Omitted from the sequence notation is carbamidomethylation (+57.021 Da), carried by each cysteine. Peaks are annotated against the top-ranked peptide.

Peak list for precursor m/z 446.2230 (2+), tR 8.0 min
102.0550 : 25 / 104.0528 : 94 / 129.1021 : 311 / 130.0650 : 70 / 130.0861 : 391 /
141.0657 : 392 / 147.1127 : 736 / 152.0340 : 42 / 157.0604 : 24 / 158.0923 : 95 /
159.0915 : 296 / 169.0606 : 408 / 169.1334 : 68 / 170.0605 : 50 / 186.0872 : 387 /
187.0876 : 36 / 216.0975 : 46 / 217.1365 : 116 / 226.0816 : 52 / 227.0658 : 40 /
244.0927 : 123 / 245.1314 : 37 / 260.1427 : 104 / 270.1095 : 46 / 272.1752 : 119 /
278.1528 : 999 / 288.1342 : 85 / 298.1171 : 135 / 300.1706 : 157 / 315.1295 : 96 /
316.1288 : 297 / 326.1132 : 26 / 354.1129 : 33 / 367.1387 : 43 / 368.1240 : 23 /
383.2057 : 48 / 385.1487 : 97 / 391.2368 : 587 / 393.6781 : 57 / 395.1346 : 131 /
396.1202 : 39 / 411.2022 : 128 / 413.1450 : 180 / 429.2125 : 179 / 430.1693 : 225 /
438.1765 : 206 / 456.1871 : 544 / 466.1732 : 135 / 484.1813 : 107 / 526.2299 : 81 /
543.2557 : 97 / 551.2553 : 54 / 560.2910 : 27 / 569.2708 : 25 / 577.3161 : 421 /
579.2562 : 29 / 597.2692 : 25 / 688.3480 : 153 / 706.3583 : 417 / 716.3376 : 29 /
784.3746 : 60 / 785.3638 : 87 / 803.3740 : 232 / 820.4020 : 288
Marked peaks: 102.0550 imm(E), 104.0528 imm(M), 129.1021 y1-H2O, 130.0861 y1-NH3, 147.1127 y1, 158.0923 a2, 159.0915 imm(W), 169.0606 b2-NH3, 186.0872 b2, 216.0975 internal NE-CO, 217.1365 internal LM-CO, 226.0816 internal NE-H2O, 244.0927 internal NE, 245.1314 internal LM, 260.1427 y2-H2O, 272.1752 internal WL-CO, 278.1528 y2, 288.1342 internal EW-CO, 298.1171 internal EW-H2O, 300.1706 internal WL, 315.1295 b3, 316.1288 internal EW, 391.2368 y3, 411.2022 internal EWL-H2O, 429.2125 internal EWL, 430.1693 internal NEW, 484.1813 b4-NH3, 543.2557 internal NEWL, 560.2910 y4-NH3, 577.3161 y4, 597.2692 b5-NH3, 688.3480 y5-H2O, 706.3583 y5, 803.3740 y6-NH3, 820.4020 y6
Best candidate: ANEWLMK 0.99
Modified residues: none
Formula: C40H62N10O11S
Theoretical neutral mass: 890.4320 Da
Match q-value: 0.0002
Measured neutral mass: 890.431 Da

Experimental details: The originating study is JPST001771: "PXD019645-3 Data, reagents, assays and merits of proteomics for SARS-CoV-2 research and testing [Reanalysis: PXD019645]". Sample details: material: cells. Proteolytic enzyme: trypsin. MS used: Orbitrap Fusion Lumos.